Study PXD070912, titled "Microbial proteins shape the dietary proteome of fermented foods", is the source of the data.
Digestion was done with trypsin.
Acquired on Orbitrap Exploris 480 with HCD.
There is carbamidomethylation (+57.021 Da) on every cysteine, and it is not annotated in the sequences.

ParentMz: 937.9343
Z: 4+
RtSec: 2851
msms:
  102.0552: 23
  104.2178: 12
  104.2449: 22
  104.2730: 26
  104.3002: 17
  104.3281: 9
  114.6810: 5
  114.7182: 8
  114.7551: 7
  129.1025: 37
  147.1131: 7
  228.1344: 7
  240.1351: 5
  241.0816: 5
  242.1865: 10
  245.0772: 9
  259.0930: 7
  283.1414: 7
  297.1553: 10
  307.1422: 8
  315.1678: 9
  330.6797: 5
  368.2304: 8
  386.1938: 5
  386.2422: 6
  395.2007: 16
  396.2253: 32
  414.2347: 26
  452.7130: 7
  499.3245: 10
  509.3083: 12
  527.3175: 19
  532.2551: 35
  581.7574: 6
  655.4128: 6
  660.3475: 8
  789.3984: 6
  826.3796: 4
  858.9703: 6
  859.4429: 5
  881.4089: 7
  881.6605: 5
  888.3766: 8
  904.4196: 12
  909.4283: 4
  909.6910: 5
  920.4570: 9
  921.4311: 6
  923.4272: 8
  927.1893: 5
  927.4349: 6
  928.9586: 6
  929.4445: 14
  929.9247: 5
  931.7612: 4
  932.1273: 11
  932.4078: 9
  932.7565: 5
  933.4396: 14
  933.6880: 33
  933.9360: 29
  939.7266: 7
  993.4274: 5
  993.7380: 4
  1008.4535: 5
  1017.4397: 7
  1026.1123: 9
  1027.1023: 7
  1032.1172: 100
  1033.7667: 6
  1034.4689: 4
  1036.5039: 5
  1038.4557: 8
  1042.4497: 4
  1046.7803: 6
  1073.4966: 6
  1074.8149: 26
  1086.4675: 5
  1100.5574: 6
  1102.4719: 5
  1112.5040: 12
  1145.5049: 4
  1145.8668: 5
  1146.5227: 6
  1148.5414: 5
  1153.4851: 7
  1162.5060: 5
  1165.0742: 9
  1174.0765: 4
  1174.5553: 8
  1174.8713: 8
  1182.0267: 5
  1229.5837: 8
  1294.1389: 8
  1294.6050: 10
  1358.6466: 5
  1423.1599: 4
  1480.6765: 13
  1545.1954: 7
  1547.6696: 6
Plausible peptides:
* GGLSVIKPPT(-h2o)DEQQQRPQEEEEEEEDEKPQCK, probability 0.30
* GGLSVIKPPTD(-h2o)EQQQRPQEEEEEEEDEKPQCK, probability 0.15
* GGLSVIKPPTDE(-h2o)QQQRPQEEEEEEEDEKPQCK, probability 0.10
* GGLSVIKPPTDEQQQRPQE(-h2o)EEEEEEDEKPQCK, probability 0.10
The site of the modification is ambiguous.
Marked peaks (best match):
ion	m/z
imm. E	102.0552
y1-H2O	129.1025
y1	147.1131
b3	228.1344
internal EE-H2O	241.0816
internal IK	242.1865
internal DE	245.0772
internal EE	259.0930
b4-H2O	297.1553
y2	307.1422
b4	315.1678
y5 2+	330.6797
b8-NH3 2+	368.2304
y6-H2O 2+	386.1938
a5	386.2422
y6 2+	395.2007
b5-H2O	396.2253
b5	414.2347
y7 2+	452.7130
a6	499.3245
b6-H2O	509.3083
b6	527.3175
y4	532.2551
y9 2+	581.7574
b7	655.4128
y5	660.3475
y6	789.3984
b16 2+	858.9703
y7	904.4196
y30 4+	909.4283
precursor-H2O 4+	933.4396
precursor-NH3 4+	933.6880
precursor-NH3 4+ isotope	933.9360
y22 3+	939.7266
y25 3+	1032.1172
y26 3+	1074.8149
y17-NH3 2+	1086.4675
b20 2+	1100.5574
y27 3+	1112.5040
y9	1162.5060
b21 2+	1165.0742
y29 3+	1174.5553
b22 2+	1229.5837
b23 2+	1294.1389
b24 2+	1358.6466
b25 2+	1423.1599
b26 2+	1480.6765
b27 2+	1545.1954
y25 2+	1547.6696